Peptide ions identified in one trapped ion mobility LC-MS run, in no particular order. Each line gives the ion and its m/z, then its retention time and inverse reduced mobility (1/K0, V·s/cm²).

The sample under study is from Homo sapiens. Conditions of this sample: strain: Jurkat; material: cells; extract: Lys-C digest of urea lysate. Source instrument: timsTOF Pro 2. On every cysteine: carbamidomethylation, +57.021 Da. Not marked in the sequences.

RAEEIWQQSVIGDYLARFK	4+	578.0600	42.5	0.870
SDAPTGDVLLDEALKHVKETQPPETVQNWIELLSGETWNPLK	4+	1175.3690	55.3	1.127
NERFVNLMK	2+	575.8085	25.9	0.917
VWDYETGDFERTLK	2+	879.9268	32.7	1.120
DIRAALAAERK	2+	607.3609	22.5	0.973
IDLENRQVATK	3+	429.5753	20.2	0.737
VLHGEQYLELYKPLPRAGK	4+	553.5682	29.1	0.870
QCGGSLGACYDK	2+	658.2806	19.6	0.920
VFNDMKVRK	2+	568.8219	17.2	0.874
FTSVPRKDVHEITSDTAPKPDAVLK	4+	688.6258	25.1	0.990
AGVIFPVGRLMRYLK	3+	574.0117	38.7	0.840
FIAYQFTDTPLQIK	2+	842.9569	41.2	1.111
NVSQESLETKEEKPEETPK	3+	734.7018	18.3	0.974
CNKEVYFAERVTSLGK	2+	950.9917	28.9	1.194
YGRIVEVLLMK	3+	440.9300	36.1	0.778
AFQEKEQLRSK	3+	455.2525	14.8	0.726
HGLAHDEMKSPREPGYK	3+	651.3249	16.0	0.933
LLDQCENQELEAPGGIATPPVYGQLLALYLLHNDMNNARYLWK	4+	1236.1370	53.7	1.144